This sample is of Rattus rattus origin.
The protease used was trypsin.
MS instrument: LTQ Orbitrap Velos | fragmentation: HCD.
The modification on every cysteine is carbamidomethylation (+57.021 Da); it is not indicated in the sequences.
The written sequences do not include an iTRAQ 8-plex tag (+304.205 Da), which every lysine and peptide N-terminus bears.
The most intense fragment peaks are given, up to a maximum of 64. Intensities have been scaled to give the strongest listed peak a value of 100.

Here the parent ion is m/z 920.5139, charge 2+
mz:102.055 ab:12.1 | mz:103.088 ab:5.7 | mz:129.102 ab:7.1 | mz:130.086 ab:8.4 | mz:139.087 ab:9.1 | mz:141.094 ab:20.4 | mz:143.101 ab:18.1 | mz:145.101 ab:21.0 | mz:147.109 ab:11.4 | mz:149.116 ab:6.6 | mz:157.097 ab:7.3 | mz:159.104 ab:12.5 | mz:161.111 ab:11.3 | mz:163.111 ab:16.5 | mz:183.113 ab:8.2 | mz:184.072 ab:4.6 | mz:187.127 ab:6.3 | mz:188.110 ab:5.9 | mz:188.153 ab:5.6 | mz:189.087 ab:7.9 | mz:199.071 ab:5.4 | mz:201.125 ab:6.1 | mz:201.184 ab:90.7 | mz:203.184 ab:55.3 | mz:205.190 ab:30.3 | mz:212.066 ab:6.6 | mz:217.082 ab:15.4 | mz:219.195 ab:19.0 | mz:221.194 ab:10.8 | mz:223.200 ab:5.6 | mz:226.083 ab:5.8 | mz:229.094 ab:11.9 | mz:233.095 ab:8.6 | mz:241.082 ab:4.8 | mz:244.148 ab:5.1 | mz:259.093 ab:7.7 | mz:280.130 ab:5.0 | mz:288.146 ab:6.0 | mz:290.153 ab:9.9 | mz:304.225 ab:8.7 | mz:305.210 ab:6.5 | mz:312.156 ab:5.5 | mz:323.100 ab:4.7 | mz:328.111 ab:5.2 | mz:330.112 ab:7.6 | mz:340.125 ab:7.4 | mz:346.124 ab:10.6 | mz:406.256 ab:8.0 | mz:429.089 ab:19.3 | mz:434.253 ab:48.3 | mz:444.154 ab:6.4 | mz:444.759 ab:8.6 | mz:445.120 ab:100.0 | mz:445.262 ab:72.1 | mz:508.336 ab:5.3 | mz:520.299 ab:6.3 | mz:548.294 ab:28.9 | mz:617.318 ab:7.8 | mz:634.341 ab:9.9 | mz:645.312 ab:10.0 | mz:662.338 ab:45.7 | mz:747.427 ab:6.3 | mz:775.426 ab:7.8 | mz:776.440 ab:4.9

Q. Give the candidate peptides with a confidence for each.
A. ENNLSEEVLGK
Estimated confidence: 99%

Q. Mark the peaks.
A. 508.336 = y2 +GK | 434.253 = b1 +E | 548.294 = b2 +N | 662.338 = b3 +N | 775.426 = b4 +L | 645.312 = b3-NH3 | 406.256 = a1 | 520.299 = a2 | 634.341 = a3 | 747.427 = a4 | 102.055 = Imm-E | 305.210 = intact tag | 776.440 = b4 13C

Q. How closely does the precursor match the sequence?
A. The expected m/z is 920.5172, making the error -3.6 ppm.

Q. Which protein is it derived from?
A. Disks large-associated protein 4 (Dlgap4, P97839, Rattus norvegicus), residues 831 to 841.

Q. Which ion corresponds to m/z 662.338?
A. At m/z 662.338: b3, corresponding to the first 3 residues (ENN), charge 1+.